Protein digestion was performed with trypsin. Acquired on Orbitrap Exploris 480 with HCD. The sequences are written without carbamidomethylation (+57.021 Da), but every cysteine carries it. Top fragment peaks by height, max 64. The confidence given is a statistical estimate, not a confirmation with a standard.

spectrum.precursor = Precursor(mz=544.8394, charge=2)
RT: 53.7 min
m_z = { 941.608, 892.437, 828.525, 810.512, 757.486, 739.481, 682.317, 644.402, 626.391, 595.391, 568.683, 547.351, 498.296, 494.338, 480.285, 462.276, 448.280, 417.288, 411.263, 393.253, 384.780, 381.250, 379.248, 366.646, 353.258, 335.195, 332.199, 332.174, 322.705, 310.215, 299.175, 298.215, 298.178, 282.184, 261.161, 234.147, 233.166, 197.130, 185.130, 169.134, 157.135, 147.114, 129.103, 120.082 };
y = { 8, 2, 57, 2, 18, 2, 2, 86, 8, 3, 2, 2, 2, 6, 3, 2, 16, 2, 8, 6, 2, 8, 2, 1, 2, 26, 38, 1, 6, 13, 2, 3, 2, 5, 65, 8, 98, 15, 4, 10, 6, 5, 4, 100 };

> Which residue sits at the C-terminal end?
Lysine (K).

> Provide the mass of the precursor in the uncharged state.
Computed: 1087.664 Da. Method: (m/z − 1.00728) × 2.

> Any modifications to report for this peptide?
No, none to report.

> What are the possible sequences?
FLALPVITSK 99%

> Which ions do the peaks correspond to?
120.082,imm F
233.166,a2
644.402,y6
261.161,b2
828.525,y8
332.199,b3
335.195,y3
757.486,y7
448.280,y4
197.130,int PV
310.215,int LPV
169.134,int PV-CO
381.250,int ALPV
626.391,y6-H2O
411.263,int PVIT
941.608,y9
234.147,y2
322.705,y6++
157.135,int LA-CO
147.114,y1
282.184,int ALP
185.130,int LA
129.103,y1-H2O
298.215,int LAL
547.351,y5
498.296,int PVITS
810.512,y8-H2O
739.481,y7-H2O
379.248,y7++

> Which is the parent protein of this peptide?
Uncharacterized protein LOC113494730 (LOC113494730, A0A7E5VL01), residues 498 to 507.

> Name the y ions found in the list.
y1, y2, y3, y4, y5, y6, y7, y8 and y9.

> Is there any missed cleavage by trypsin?
Missed sites: 0.

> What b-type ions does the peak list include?
b2 and b3.